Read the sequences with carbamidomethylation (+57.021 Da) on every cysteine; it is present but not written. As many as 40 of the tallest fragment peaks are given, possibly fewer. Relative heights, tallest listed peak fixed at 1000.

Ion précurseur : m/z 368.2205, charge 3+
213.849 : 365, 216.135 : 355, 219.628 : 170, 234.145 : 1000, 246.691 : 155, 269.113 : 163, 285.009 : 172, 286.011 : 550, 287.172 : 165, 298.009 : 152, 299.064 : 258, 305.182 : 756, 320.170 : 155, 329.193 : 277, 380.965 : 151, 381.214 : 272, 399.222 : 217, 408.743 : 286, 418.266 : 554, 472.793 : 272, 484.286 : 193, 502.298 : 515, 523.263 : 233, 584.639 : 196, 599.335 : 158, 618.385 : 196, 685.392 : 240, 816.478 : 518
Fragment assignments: y(2) = 234.145 | y(3) = 305.182 | y(4) = 418.266 | y(7) = 816.478 | y(2)-18 = 216.135 | y(7)^2 = 408.743 | PTK(+72.02)-18 internal = 381.214 | y(8)^2 = 472.793 | b(6) = 685.392 | PTK(+72.02) internal = 399.222 | y(5) = 618.385 | b(3) = 287.172
Ranked matches:
#1 SAKPTK(+72.02)LASK [fairly high, 90%]
Modifications: lactylation on K6
Calculated mass: 1101.6394 Da
Intensity explained: 56%
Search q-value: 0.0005
Species: Homo sapiens
Order not shown by the fragments: S1-A2, P4-T5, S9-K10

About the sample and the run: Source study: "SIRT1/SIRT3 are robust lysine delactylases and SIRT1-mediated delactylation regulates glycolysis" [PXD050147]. The sample was obtained from Homo sapiens. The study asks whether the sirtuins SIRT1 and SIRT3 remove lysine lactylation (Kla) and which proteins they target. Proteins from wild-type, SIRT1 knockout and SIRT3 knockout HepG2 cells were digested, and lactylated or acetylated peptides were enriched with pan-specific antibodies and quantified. Experimental condition: strain: HepG2; material: cells; health: hepatoblastoma; genotype: wild type; extract: lysine lactylation peptide enrichment (pan anti-Kla). enzyme=trypsin. Data were collected with HCD fragmentation on Q Exactive HF.